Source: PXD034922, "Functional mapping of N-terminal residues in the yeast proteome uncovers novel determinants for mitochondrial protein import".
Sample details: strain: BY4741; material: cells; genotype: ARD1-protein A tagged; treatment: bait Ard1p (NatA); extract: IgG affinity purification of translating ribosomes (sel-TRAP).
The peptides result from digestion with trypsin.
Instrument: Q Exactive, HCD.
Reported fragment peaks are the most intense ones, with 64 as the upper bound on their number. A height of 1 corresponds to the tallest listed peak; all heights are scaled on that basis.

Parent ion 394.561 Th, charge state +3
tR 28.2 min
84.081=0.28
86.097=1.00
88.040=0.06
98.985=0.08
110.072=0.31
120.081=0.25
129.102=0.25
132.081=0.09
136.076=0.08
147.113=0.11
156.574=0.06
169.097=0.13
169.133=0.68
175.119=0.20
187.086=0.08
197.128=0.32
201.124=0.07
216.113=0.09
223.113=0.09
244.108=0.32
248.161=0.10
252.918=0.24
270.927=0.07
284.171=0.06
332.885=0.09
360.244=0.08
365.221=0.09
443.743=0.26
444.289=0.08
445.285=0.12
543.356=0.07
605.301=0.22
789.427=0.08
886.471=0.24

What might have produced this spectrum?
VPVPALSAYHK [confident, 99%]

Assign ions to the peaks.
imm. K-NH3 (84.081), imm. L/I (86.097), imm. H (110.072), y1-H2O (129.102), imm. Y (136.076), y1 (147.113), int. PA (169.097), a2 (169.133), b2 (197.128), int. LS (201.124), y2 (284.171), int. PVPA (365.221), y8^2 (443.743), y5 (605.301), y7 (789.427), y8 (886.471)

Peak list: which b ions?
b2.